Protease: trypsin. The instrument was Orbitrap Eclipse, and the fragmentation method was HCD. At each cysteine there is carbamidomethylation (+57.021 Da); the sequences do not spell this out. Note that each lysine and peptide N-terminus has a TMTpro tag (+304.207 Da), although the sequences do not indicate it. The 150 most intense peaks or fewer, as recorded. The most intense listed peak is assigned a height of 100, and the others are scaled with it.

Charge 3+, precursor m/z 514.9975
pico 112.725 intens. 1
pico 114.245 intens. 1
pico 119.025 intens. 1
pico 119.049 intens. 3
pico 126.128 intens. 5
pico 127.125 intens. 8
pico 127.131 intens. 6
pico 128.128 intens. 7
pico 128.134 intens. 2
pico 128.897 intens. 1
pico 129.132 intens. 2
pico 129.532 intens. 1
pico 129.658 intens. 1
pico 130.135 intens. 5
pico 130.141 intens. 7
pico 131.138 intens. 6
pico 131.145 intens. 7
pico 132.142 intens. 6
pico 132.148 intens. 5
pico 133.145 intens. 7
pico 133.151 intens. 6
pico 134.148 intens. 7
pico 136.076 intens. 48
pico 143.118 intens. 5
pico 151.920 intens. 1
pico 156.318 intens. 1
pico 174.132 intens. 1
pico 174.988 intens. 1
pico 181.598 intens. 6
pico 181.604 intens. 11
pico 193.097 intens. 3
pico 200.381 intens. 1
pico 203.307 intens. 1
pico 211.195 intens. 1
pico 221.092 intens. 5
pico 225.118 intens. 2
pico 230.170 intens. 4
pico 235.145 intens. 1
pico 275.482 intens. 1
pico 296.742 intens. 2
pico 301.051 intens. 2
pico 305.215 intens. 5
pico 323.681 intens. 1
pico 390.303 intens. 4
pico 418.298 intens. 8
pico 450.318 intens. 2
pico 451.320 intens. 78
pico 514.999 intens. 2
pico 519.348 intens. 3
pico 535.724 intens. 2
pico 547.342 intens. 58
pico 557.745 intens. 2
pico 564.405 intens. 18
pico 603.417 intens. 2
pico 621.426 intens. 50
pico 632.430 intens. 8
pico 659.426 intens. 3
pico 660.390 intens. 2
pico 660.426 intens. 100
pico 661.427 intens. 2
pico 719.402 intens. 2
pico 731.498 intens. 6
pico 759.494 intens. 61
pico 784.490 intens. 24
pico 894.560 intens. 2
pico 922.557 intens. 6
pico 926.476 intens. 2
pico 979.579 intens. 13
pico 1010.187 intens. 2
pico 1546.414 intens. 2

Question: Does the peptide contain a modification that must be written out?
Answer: No, none.

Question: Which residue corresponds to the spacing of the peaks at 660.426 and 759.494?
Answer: They sit 99.068 apart, and that matches valine (V) (residue mass 99.068).

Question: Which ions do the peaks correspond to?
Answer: 451.320: y1 +K, 564.405: y2 +I, 621.426: y3 +G, 784.490: y4 +Y, 418.298: b1 +L, 547.342: b2 +E, 660.426: b3 +L, 759.494: b4 +V, 922.557: b5 +Y, 979.579: b6 +G, 603.417: y3-H2O, 390.303: a1, 519.348: a2, 632.430: a3, 731.498: a4, 894.560: a5, 514.999: p 3+, 193.097: internal YG-CO, 221.092: internal YG, 136.076: imm(Y), 305.215: whole tag, 126.128: tag reporter, 127.125: tag reporter, 127.131: tag reporter, 128.128: tag reporter, 128.134: tag reporter, 129.132: tag reporter, 130.135: tag reporter, 130.141: tag reporter, 131.138: tag reporter, 131.145: tag reporter, 132.142: tag reporter, 132.148: tag reporter, 133.145: tag reporter, 133.151: tag reporter, 134.148: tag reporter, 661.427: b3 isotope

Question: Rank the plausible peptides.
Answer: LELVYGIK
ID confidence: secure, 99%
Also possible: nothing close

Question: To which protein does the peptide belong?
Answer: Immunity-related GTPase family M protein 1 (Irgm1, Q60766), residues 59 to 66 (not unique: other genes encoding it, 1).